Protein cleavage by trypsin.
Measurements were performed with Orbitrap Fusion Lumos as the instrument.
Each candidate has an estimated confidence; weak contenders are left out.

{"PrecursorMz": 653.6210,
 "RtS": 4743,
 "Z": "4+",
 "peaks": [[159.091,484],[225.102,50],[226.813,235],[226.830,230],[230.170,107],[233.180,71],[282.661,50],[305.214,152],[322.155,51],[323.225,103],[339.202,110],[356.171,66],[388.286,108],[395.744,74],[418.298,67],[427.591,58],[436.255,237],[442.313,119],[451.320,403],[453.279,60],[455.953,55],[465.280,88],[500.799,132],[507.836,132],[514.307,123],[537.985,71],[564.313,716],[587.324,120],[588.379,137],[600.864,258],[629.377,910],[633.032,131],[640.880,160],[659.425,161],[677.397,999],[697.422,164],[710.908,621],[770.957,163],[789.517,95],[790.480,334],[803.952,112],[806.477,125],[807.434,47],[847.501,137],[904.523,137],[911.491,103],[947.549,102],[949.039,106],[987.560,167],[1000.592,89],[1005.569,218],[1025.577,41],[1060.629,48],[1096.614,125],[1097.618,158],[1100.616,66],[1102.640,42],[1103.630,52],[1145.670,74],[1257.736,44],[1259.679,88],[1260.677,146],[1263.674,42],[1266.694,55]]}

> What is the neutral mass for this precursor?
2610.455 Da; that is (m/z − 1.00728) times 4.

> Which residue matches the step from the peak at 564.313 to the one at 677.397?
Observed difference: 113.084. Matching residue: leucine or isoleucine (L/I). Residue mass: 113.084.

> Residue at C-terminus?
K, lysine.

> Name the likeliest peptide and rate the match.
[+304.2071]-MQLIGGTWYGGEMK[+304.2071]K[+304.2071], almost certain, 99%

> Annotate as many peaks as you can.
451.320: y1; 442.313: y2^2+; 507.836: y3^2+; 600.864: y5^2+; 1257.736: y6; 629.377: y6^2+; 710.908: y7^2+; 803.952: y8^2+; 911.491: y11^2+; 436.255: b1; 564.313: b2; 677.397: b3; 790.480: b4; 847.501: b5; 904.523: b6; 1005.569: b7; 987.560: b7-H2O; 159.091: imm W; 305.214: intact tag

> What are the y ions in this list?
y1, y2, y3, y5, y6, y7, y8 and y11.

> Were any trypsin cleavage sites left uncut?
Uncut after K14; total 1.